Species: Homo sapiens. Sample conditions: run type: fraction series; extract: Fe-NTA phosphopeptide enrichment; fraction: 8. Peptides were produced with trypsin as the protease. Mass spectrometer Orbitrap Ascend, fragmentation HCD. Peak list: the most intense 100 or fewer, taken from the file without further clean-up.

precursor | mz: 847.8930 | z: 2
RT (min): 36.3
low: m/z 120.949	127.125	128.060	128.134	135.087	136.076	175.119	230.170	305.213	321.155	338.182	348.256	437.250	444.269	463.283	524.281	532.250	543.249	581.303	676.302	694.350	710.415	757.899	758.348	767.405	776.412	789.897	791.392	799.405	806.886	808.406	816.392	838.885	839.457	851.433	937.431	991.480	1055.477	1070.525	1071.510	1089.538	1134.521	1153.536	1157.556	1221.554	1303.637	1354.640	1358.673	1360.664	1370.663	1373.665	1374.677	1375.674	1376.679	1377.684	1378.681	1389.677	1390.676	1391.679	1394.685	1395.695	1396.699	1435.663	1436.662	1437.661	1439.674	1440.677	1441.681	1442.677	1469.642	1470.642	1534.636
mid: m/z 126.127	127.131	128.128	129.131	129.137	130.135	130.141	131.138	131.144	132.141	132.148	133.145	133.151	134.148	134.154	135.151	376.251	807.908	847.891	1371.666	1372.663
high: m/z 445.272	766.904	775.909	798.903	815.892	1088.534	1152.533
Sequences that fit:
1) (tmtpro)-AS(ph)PPAESM(ox)SVYR, near certain, 99%
Modified residues: a TMTpro tag on the N-terminus, phosphorylation on S2 and oxidation on M8
Monoisotopic mass: 1693.7707 Da
Precursor mass error: +0.4 ppm
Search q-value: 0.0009
Protein match: Protein TANC2 (TANC2, Q9HCD6)
Observed mass: 1693.771 Da
Marked peaks: [(126.127, "tag reporter"), (127.125, "tag reporter"), (127.131, "tag reporter"), (128.128, "tag reporter"), (128.134, "tag reporter"), (129.131, "tag reporter"), (129.137, "tag reporter"), (130.135, "tag reporter"), (130.141, "tag reporter"), (131.138, "tag reporter"), (131.144, "tag reporter"), (132.141, "tag reporter"), (132.148, "tag reporter"), (133.145, "tag reporter"), (133.151, "tag reporter"), (134.148, "tag reporter"), (134.154, "tag reporter"), (135.151, "tag reporter"), (136.076, "Imm-Y"), (175.119, "y1"), (305.213, "cleaved tag"), (321.155, "y2-NH3"), (338.182, "y2"), (348.256, "a1"), (376.251, "b1"), (437.250, "y3"), (445.272, "b2-H3PO4"), (524.281, "y4"), (543.249, "b2"), (694.350, "y6-CH4SO"), (710.415, "b5-H3PO4"), (758.348, "y6"), (798.903, "precursor-H3PO4 2+"), (799.405, "precursor-H3PO4 2+ 13C"), (815.892, "precursor-CH4SO 2+"), (816.392, "precursor-CH4SO 2+ 13C"), (838.885, "precursor-H2O 2+"), (839.457, "b6-H3PO4"), (847.891, "precursor 2+"), (937.431, "b6"), (991.480, "y9-CH4SO"), (1055.477, "y9"), (1088.534, "y10-CH4SO"), (1089.538, "y10-CH4SO 13C"), (1134.521, "y10-H2O"), (1152.533, "y10"), (1153.536, "y10 13C"), (1221.554, "y11-H3PO4")]